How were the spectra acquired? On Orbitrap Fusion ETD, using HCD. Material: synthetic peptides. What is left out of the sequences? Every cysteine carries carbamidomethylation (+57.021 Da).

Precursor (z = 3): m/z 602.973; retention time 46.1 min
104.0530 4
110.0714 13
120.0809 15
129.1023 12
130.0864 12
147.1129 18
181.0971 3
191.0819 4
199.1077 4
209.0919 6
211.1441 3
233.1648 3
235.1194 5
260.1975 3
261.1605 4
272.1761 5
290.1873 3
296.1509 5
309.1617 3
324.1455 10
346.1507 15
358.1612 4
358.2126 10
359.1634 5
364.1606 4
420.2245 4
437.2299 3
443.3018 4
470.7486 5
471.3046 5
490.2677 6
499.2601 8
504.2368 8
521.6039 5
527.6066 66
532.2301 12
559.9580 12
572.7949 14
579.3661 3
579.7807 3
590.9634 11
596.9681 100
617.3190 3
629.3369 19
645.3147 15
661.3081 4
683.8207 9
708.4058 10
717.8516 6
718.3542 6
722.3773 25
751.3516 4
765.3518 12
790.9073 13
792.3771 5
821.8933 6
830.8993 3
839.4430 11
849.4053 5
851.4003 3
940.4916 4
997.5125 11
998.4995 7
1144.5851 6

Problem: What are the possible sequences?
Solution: EPHWLFGTMERYLK - high, 99%

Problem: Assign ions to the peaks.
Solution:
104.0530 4 imm(M)
110.0714 13 imm(H)
120.0809 15 imm(F)
129.1023 12 y1-H2O
130.0864 12 y1-NH3
147.1129 18 y1
181.0971 3 ?
191.0819 4 ?
199.1077 4 a2
209.0919 6 b2-H2O
211.1441 3 ?
233.1648 3 int LF-CO
235.1194 5 int PH
260.1975 3 y2
261.1605 4 int LF
272.1761 5 ?
290.1873 3 y4++
296.1509 5 int HW-CO
309.1617 3 ?
324.1455 10 int HW
346.1507 15 b3-H2O
358.1612 4 ?
358.2126 10 ?
359.1634 5 ?
364.1606 4 b3
420.2245 4 y6++
437.2299 3 int HWL
443.3018 4 ?
470.7486 5 y7++
471.3046 5 ?
490.2677 6 ?
499.2601 8 y8++
504.2368 8 ?
521.6039 5 ?
527.6066 66 y12+++
532.2301 12 b4-H2O
559.9580 12 y13+++
572.7949 14 y9++
579.3661 3 y4
579.7807 3 ?
590.9634 11 ?
596.9681 100 prec-H2O+++
617.3190 3 ?
629.3369 19 y10++
645.3147 15 b5-H2O
661.3081 4 ?
683.8207 9 b11-H2O++
708.4058 10 y5
717.8516 6 ?
718.3542 6 ?
722.3773 25 y11++
751.3516 4 ?
765.3518 12 b12-H2O++
790.9073 13 y12++
792.3771 5 b6-H2O
821.8933 6 b13-H2O++
830.8993 3 b13++
839.4430 11 y6
849.4053 5 b7-H2O
851.4003 3 ?
940.4916 4 y7
997.5125 11 y8
998.4995 7 y8 13C
1144.5851 6 y9